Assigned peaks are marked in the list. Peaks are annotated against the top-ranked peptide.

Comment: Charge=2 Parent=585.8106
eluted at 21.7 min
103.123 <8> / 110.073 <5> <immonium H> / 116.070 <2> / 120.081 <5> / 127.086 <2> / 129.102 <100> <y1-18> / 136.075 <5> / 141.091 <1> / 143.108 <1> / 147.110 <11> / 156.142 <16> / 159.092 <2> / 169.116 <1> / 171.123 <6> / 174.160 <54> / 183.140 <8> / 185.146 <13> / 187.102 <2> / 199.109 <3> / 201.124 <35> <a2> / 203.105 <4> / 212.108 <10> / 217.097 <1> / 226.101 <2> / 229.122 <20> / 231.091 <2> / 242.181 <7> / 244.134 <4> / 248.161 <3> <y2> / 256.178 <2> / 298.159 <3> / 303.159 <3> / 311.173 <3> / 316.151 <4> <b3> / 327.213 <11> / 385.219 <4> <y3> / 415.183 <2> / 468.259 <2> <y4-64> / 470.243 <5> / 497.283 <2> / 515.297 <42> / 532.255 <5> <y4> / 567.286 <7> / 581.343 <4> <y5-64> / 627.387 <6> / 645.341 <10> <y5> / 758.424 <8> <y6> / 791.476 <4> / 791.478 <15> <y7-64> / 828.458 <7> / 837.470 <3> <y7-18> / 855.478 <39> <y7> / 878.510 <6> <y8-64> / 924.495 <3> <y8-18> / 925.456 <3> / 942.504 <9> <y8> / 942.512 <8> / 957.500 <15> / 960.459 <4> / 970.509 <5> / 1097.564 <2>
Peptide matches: {"DLSPLLM[Oxidation]HTK": 0.99}
Elemental formula: C51H87N13O16S
Calculated mass: 1169.6114 Da
Explained intensity: 44%
Order not shown by the fragments: D1-L2, T9-K10

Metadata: The protease here was trypsin.